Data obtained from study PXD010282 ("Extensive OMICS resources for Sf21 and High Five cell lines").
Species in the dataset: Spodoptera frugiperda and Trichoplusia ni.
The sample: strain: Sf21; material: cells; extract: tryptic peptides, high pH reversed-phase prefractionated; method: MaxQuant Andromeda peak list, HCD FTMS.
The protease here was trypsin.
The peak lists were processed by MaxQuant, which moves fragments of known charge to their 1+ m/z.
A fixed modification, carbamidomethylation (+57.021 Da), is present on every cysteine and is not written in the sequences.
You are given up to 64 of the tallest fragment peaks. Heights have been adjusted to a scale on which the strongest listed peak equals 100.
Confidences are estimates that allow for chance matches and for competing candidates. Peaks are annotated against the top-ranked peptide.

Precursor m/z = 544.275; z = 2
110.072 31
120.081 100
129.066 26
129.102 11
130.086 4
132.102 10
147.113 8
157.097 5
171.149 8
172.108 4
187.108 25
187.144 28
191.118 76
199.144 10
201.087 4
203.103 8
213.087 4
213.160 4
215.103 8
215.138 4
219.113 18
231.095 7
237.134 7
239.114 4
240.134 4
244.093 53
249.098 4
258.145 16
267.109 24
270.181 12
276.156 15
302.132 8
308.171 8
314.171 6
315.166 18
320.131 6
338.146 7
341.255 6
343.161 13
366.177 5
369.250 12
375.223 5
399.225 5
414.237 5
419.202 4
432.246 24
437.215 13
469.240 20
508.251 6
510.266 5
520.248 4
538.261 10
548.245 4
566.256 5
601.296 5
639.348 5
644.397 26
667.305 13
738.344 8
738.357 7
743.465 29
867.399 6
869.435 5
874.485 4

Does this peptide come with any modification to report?
None to report.

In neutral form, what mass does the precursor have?
1086.535 Da, which is the difference m/z − 1.00728 multiplied by 2.

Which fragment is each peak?
imm H 110.07
imm F 120.08
y1 132.10
a2 191.12
b2 219.11
internal AVH 308.17
y3-H2O 314.17
internal HEA 338.15
internal VHE 366.18
internal EAVH 437.22
y4 469.24
b6-H2O 601.30
y6 639.35
b7-H2O 738.36
b8-H2O 867.40
y8 869.44

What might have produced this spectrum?
AFTEAVHEAL
Certainty: 0.99
Also possible: none

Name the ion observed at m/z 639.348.
m/z 639.348 is due to y6, that is, the last 6 residues (AVHEAL), charge 1+.

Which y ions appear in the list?
y1, y4, y6 and y8.

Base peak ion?
The peak at m/z 120.081 is assigned to imm F, which represents the immonium ion of phenylalanine.